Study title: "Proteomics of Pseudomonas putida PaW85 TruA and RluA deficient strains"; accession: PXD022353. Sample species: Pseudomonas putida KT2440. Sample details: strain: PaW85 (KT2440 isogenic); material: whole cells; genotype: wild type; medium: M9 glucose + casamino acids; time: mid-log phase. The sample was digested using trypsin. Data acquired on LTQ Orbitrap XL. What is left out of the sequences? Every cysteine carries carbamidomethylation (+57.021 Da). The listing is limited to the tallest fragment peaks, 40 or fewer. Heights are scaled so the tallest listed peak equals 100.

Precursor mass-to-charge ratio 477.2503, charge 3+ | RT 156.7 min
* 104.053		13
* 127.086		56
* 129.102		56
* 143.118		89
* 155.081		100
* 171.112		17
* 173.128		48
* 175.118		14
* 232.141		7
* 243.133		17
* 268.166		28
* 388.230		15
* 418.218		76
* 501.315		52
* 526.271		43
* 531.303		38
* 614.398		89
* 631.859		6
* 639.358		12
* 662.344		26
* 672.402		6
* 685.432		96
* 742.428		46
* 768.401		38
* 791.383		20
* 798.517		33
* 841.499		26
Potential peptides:
  SRPQGLEMLWGR [secure, 99%]
Modifications: none
Formula: C62H100N20O17S
Calculated monoisotopic mass: 1428.7296 Da
Precursor mass error: -0.4 ppm
Intensity explained: 27%
Cleavages seen: 7 of 11
Protein: Sel1 repeat family protein (PP_2386, Q88KA4)
Location: 221-232
Organism: Pseudomonas putida
Residues whose order the peaks leave open: S1-G5
Peak annotations: 175.12 (y1), 232.14 (y2), 418.22 (y3), 531.30 (y4), 662.34 (y5), 791.38 (y6), 526.27 (b5), 639.36 (b6), 768.40 (b7), 104.05 (immonium M)
Likely co-fragmented peptide: GPLALLVNR, charge 2, m/z 476.80; its peaks: 155.08 (b2), 268.17 (b3), 388.23 (y3), 501.32 (y4), 614.40 (y5), 685.43 (y6), 798.52 (y7)